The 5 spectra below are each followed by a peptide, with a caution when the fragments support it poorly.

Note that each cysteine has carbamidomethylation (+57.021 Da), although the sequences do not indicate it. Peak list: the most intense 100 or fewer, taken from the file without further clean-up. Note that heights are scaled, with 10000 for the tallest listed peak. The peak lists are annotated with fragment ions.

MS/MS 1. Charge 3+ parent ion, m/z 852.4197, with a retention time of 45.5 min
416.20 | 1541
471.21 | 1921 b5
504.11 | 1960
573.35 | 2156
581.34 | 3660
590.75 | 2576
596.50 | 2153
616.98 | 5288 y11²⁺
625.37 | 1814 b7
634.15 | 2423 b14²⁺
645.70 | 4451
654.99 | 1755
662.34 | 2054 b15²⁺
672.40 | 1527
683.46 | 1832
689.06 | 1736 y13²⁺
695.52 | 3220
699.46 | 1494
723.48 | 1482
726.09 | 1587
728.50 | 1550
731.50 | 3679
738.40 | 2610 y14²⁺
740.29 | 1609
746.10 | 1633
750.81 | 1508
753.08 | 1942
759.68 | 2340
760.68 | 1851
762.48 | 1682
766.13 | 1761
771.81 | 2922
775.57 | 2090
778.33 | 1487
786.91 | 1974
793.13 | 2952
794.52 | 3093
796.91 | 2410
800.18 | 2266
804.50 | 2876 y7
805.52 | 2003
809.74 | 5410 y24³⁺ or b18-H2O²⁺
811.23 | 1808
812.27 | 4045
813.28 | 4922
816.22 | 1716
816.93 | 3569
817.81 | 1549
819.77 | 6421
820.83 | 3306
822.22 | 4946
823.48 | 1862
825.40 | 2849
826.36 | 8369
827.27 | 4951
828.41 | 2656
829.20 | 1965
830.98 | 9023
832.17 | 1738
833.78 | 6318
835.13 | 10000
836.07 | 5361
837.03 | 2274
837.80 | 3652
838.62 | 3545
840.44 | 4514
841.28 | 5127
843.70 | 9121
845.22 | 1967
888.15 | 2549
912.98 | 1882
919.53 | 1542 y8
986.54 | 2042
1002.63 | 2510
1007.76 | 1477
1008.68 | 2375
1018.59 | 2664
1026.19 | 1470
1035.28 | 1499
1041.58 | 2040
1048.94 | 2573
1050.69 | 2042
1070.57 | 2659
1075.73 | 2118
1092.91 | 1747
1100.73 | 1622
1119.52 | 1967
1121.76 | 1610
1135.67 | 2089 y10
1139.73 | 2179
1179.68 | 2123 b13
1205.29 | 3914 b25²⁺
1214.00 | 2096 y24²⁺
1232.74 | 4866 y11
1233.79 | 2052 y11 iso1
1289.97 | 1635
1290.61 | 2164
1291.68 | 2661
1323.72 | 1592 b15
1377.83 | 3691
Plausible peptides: {"AGDARPGPAAESVSGPSEDPSVNFLK": "99%"}

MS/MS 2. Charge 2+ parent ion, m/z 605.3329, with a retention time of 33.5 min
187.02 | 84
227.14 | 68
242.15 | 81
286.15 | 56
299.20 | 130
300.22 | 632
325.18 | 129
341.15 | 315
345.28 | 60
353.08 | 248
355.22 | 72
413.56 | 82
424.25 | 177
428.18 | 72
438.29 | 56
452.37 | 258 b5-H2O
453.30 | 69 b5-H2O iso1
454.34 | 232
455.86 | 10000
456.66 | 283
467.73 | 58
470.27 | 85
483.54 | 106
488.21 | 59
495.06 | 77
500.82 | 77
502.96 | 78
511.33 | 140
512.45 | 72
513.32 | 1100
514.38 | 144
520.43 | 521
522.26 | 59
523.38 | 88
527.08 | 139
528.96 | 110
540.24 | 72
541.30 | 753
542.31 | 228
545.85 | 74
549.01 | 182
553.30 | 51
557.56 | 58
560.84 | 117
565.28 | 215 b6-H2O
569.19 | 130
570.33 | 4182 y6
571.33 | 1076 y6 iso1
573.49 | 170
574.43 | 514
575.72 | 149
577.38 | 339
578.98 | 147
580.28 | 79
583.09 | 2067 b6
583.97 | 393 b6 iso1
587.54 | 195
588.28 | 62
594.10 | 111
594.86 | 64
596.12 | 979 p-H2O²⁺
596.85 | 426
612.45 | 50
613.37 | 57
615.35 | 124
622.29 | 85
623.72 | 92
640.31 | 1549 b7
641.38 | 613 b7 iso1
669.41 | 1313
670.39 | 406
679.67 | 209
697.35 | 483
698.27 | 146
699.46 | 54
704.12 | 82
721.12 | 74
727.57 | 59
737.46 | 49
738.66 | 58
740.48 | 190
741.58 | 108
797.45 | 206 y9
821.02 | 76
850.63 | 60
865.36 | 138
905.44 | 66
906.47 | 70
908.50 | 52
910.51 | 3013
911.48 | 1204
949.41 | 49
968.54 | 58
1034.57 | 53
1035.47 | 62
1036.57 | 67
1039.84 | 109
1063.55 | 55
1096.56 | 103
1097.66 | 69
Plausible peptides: {"VSEPGLGAPGGLR": "60%", "other": "40%"}

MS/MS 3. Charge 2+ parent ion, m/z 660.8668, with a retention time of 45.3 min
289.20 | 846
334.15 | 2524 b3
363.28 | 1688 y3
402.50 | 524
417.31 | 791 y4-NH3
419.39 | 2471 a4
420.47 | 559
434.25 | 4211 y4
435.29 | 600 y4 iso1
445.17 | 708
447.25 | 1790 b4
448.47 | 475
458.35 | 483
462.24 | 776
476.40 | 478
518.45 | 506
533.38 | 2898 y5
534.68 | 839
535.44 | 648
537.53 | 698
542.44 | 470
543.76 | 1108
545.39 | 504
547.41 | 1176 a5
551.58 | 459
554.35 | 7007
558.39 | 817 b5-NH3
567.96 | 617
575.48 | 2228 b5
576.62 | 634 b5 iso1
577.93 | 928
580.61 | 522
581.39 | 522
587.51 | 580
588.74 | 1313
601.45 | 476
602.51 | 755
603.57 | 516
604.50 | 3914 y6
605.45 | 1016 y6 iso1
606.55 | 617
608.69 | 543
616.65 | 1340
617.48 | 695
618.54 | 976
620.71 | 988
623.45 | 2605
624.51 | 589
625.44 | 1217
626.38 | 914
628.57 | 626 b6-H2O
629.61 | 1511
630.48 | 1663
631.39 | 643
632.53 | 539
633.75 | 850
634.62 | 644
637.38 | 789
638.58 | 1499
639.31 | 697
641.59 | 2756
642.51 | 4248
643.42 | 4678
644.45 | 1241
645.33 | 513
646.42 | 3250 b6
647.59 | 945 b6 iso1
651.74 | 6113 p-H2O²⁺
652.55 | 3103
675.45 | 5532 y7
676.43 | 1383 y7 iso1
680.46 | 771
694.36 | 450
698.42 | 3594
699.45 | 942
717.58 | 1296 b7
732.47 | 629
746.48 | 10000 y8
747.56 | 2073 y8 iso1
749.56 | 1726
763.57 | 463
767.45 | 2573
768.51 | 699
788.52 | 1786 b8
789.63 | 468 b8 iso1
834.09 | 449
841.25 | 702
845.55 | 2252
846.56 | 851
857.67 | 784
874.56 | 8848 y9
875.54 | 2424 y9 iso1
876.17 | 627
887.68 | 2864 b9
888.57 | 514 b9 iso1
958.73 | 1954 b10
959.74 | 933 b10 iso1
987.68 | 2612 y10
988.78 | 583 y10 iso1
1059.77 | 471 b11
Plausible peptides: {"YGLLQAAAVATSR": "50%", "YGLIQAAAVATSR": "50%"}
Mass alone cannot separate the I and L versions.

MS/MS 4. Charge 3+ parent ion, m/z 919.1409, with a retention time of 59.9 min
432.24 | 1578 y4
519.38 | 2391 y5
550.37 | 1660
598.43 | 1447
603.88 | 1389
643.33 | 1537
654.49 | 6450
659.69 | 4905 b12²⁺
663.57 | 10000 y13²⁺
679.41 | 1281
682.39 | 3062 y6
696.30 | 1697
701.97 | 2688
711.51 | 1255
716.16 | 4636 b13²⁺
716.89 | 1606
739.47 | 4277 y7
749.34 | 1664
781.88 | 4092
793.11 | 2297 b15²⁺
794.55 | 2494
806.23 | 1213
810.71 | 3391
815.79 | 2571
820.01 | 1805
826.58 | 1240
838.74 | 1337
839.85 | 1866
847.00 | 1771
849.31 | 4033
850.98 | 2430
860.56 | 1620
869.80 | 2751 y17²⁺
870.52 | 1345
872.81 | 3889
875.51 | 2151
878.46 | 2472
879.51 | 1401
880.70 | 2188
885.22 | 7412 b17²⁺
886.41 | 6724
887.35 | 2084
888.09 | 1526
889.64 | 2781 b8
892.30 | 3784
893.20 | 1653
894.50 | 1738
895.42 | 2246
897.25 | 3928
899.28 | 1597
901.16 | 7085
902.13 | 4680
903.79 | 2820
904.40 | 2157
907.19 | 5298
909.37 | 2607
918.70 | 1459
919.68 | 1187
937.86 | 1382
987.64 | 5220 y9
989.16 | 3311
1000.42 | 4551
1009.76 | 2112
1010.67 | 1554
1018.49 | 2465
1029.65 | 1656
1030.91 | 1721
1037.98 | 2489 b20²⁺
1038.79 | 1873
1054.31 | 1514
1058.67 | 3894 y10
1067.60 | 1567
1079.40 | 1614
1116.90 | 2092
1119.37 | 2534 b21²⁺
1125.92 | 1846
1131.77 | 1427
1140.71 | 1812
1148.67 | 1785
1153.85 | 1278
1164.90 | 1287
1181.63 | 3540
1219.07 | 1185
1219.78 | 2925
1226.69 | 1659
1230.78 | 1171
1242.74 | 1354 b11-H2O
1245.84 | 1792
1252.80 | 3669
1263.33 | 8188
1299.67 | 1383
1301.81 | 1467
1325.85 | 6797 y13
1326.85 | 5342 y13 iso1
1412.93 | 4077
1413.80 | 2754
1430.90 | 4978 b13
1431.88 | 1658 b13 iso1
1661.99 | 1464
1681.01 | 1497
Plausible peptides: {"EPQQVIHGEELGLPGLATFGYSLSGR": "99%"}

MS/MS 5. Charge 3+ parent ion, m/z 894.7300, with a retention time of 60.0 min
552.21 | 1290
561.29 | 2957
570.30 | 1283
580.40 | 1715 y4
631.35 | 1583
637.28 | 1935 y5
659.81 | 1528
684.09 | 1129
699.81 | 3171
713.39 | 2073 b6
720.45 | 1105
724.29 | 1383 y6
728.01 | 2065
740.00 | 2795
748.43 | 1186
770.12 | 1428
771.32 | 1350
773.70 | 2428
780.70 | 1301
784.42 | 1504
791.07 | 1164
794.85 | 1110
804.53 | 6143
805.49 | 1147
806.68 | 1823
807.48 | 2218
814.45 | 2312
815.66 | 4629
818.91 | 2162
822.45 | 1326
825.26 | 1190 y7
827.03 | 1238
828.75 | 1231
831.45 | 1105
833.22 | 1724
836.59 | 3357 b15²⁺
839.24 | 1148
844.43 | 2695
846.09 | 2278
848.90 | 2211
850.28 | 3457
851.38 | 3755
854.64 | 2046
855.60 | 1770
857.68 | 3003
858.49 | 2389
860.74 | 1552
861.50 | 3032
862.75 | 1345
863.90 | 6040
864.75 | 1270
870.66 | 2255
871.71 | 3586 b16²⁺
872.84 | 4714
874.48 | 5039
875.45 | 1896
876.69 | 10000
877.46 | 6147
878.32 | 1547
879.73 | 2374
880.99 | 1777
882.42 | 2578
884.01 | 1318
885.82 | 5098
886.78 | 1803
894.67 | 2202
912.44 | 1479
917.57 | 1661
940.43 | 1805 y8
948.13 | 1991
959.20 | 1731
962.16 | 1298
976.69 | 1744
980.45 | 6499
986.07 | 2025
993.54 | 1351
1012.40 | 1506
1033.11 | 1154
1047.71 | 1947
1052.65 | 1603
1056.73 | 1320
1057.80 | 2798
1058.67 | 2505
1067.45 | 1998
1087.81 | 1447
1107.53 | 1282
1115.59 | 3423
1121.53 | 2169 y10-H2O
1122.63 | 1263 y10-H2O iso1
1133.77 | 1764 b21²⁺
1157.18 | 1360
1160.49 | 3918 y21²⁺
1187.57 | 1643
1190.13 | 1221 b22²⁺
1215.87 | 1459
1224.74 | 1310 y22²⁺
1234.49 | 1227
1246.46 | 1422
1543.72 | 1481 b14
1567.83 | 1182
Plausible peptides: {"AYEADYGSSLEEDIQADTSGYLER": "99%"}

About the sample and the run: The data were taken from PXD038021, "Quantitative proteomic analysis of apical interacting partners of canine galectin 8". This one is from Canis lupus familiaris. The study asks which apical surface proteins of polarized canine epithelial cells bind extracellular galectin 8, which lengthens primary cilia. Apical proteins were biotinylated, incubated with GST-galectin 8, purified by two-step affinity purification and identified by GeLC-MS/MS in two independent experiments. Recorded for this sample: treatment: GST-galectin 8 pull-down; extract: apical biotinylation and two-step affinity purification. Digestion: trypsin. Fragment spectra were generated by CID and measured on LTQ Orbitrap Elite. Low-resolution MS/MS; allow 0.5 m/z on fragment masses.